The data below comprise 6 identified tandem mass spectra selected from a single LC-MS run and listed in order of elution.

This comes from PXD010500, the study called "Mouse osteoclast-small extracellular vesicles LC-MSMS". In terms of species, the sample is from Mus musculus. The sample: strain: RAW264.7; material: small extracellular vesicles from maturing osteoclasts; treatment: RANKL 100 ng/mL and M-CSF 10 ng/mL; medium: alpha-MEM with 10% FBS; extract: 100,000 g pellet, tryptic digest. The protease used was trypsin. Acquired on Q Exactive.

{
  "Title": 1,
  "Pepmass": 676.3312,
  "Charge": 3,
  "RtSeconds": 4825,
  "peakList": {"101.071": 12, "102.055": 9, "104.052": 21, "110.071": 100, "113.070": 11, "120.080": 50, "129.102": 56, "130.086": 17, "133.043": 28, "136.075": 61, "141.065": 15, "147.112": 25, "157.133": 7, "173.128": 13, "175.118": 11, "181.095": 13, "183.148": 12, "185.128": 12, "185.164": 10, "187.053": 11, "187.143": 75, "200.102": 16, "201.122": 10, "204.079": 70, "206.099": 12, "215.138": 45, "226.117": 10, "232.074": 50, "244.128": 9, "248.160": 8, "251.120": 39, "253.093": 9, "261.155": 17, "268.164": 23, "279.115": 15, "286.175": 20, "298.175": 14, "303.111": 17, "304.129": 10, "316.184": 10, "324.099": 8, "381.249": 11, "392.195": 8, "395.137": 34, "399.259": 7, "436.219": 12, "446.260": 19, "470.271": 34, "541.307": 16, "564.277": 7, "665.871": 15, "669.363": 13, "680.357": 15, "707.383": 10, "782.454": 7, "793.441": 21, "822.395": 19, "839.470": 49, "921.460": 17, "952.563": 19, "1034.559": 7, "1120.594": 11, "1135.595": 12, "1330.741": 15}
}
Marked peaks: y1 +K (147.112); y2 +N (261.155); y3 +M (392.195); y5 +TA (564.277); y10 (1120.594); y12 +PI (1330.741); y12^2 (665.871); b2 +C(cam)A (232.074); b3 +Y (395.137); y1-18 (129.102); y1-17 (130.086); y2-17 (244.128); a1 (133.043); a2 (204.079); int. LTA-18 (268.164); int. LTA (286.175); int. C(cam)AA (303.111); int. TAM (304.129); M immonium (104.052); Y immonium (136.075)
Interpretation: C(cam)AYC(cam)AAPITDKVLTAMNK (prob. 90%)
Modifications: carbamidomethylation on C1 and carbamidomethylation on C4
Formula: C86H143N23O27S3
Error: +1.6 ppm
Backbone bonds with an ion: 8 of 17
Protein match: Leupaxin (Lpxn, Q99N69)

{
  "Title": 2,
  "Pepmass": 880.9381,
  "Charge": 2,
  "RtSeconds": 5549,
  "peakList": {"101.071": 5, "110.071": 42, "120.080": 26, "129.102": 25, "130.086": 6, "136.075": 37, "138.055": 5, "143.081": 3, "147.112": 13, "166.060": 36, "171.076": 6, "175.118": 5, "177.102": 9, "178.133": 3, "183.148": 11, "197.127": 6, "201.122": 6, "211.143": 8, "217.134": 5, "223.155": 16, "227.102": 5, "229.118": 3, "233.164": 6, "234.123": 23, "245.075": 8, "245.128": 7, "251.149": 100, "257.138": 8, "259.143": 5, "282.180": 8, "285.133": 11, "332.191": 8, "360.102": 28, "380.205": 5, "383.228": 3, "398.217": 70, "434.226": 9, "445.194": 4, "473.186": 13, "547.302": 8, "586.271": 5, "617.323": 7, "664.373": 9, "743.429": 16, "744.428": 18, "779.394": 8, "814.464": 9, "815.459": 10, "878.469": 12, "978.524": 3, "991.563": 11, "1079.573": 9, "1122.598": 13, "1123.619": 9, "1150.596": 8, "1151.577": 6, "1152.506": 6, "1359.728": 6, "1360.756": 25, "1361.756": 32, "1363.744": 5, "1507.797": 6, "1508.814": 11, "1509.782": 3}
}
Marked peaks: y1 +K (147.112); y3 +GQ (332.191); y6 +GFK (664.373); y7 +D (779.394); y8 +V (878.469); y9 +L (991.563); y10 +M (1122.598); y1-18 (129.102); y1-17 (130.086); a2 (177.102); Q immonium (101.071); F immonium (120.080); Y immonium (136.075)
Interpretation: GFYDGVMLVDGFKGQK (prob. 90%)
Modifications: none
Formula: C81H121N19O23S
Error: +0.7 ppm
Backbone bonds with an ion: 7 of 15
Protein match: Leucine--tRNA ligase, cytoplasmic (Lars1, Q8BMJ2)

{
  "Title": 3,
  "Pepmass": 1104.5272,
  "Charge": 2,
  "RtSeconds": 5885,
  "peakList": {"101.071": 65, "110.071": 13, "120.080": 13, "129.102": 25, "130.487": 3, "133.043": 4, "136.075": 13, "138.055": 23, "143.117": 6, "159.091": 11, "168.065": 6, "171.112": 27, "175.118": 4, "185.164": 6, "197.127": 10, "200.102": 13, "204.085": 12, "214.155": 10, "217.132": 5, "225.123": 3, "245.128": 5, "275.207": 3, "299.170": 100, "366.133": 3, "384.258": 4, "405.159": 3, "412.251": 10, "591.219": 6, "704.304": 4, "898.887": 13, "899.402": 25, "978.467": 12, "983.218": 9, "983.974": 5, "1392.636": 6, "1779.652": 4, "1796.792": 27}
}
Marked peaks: y2 +KK (275.207); y7 (978.467); y11 (1392.636); y14 +PFC(cam) (1796.792); y14^2 (898.887); b2 +VA (171.112); b3 +Q (299.170); b4 +I (412.251); y1-18 (129.102); a2 (143.117); a4 (384.258); int. AQ (200.102); int. PF-28 (217.132); int. PF (245.128); int. PFC(cam) (405.159); int. PFC(cam)GE (591.219); int. PFC(cam)GEI (704.304); Q immonium (101.071); F immonium (120.080); C(cam) immonium (133.043); W immonium (159.091)
Interpretation: VAQIPFC(cam)GEIDC(cam)EDWIKK (prob. 90%)
Modifications: carbamidomethylation on C7 and carbamidomethylation on C12
Formula: C98H150N24O30S2
Error: +0.3 ppm
Backbone bonds with an ion: 6 of 17
Protein match: Bifunctional glutamate/proline--tRNA ligase (Eprs1, Q8CGC7)

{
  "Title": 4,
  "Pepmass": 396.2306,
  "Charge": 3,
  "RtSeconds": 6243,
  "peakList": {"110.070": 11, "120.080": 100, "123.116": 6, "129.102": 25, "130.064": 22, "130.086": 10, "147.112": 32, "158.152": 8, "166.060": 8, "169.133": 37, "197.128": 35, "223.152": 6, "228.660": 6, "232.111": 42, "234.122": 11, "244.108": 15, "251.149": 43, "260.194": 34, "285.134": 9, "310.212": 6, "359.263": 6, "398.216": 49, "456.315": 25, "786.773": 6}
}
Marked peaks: y1 +K (147.112); y2 +L (260.194); y3 +V (359.263); y4 +P (456.315); y4^2 (228.660); b2 +IH (251.149); b3 +F (398.216); y1-18 (129.102); y1-17 (130.086); a2 (223.152); int. PV-28 (169.133); int. PV (197.128); int. HF (285.134); int. PVL (310.212); H immonium (110.070); F immonium (120.080)
Interpretation: IHFWFPVLK (prob. 99%)
Modifications: none
Formula: C63H87N13O10
Error: +0.1 ppm
Backbone bonds with an ion: 6 of 8
Protein match: Dendritic cell-specific transmembrane protein (Dcstamp, Q7TNJ0)

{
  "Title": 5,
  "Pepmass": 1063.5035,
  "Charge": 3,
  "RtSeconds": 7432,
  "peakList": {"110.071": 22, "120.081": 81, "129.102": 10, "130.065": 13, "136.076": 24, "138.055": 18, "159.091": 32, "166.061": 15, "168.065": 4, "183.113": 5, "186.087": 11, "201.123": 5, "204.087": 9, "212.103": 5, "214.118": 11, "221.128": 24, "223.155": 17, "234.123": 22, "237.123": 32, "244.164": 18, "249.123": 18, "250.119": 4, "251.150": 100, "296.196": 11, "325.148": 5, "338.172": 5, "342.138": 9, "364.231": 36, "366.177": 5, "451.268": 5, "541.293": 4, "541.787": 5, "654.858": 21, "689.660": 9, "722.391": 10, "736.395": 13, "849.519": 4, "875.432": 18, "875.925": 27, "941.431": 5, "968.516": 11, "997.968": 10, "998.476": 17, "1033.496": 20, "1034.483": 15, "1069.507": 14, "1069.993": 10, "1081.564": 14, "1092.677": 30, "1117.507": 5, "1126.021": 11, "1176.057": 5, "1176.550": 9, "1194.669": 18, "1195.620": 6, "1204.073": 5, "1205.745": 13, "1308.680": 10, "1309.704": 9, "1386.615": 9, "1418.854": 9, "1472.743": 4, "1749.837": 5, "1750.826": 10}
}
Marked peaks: y2 +FA (237.123); y3 +T (338.172); b2 +LH (251.150); b3 +I (364.231); b4 +S (451.268); b9 (1081.564); b9^2 (541.293); b10 +I (1194.669); b11 +N (1308.680); b11^2 (654.858); b12^2 +Y (736.395); b14 +YD (1749.837); b14^2 (875.432); b16^2 +MN (997.968); b17^2 +A (1033.496); b19^2 +AN (1126.021); b21^2 +VG (1204.073); y10-18 (1034.483); y12-18 (1176.550); b19-17^2 (1117.507); a2 (223.155); int. IS-18 (183.113); int. NA (186.087); int. IS (201.123); int. NV (214.118); int. TF-28 (221.128); int. TF (249.123); H immonium (110.071); F immonium (120.081); Y immonium (136.076); W immonium (159.091); b16^2 M+1 (998.476)
Interpretation: LHISPDRVYINYYDMNAANVGWNGSTFA (prob. 99%)
Modifications: none
Formula: C144H206N38O43S
Error: +2.0 ppm
Backbone bonds with an ion: 14 of 27
Protein match: Macrophage migration inhibitory factor (Mif, P34884)

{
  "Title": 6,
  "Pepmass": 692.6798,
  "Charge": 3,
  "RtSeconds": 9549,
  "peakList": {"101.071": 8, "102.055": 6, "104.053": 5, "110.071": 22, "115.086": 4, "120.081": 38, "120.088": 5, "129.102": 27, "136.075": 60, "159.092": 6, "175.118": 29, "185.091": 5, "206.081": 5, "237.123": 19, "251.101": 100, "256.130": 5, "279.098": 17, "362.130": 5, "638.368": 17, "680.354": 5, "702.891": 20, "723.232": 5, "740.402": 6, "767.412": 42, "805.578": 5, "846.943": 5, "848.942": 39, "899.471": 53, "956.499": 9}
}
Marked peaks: y1 +R (175.118); y5 (680.354); y10^2 (638.368); y11^2 +E (702.891); y12^2 +E (767.412); y13^2 +Y (848.942); y14^2 +T (899.471); b2 +DY (279.098); b3-18 (362.130); a2 (251.101); E immonium (102.055); M immonium (104.053); F immonium (120.081); Y immonium (136.075)
Interpretation: DYTYEELLNRVFNIMR (prob. 90%)
Modifications: none
Formula: C93H142N24O28S
Error: +1.4 ppm
Backbone bonds with an ion: 7 of 15
Protein match: Eukaryotic translation initiation factor 2 subunit 2 (Eif2s2, Q99L45)